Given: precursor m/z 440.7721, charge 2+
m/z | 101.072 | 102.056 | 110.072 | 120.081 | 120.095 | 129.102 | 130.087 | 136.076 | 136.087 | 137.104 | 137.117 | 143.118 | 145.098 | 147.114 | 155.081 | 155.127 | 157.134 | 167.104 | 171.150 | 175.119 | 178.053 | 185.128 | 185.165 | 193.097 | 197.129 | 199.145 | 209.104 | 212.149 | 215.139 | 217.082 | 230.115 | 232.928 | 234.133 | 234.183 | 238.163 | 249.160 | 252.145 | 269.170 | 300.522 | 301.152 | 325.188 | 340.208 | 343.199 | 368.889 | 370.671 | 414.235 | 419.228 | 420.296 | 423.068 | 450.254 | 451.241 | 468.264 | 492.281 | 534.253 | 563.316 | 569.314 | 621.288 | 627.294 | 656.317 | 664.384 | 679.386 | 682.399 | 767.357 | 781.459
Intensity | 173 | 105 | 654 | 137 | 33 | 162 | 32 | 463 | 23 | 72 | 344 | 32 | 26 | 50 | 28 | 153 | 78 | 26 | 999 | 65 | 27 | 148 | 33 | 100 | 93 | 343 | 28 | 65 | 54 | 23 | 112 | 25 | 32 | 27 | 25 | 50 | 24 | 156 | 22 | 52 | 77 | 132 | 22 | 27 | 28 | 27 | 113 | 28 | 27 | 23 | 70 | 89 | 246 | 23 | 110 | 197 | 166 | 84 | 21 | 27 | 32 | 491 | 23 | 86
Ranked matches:
1. VVLTQANK(+8) (99%)
Molecular formula: C32[13C]6H69N9[15N]2O12
Intensity explained: 48%
From protein: Protein transport protein Sec31A (SEC31A, O94979)
Residues: 1210-1217
Measured neutral mass: 879.530 Da
Order not fixed by the main ion series: none
Assignments:
101.072 → imm. Q
137.117 → y1-H2O
155.127 → y1
171.150 → a2
199.145 → b2
252.145 → y2-NH3
269.170 → y2
301.152 → TQA internal
325.188 → LTQ-H2O internal
340.208 → y3
343.199 → LTQ internal
414.235 → LTQA internal
450.254 → y4-H2O
451.241 → y4-NH3
468.264 → y4
569.314 → y5
664.384 → y6-H2O
682.399 → y6
781.459 → y7

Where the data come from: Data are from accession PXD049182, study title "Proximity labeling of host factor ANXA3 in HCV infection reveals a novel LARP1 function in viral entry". SILAC-labeled Huh7.5 cells, biotin labeling, streptavidin pull-down of mixed light/heavy lysates, SDS-PAGE and in-gel trypsin digestion; nanoAcquity C18 60 min gradient, Q Exactive DDA top15 HCD. Conditions of this sample: organism: Homo sapiens; hepatitis C virus; strain: Huh7.5; material: cell lysate streptavidin pull-down; extract: biotinylated proteins, streptavidin enrichment, in-gel trypsin digest. Digestion of the proteins employed trypsin. Tandem mass spectra were obtained on Q Exactive by means of HCD fragmentation.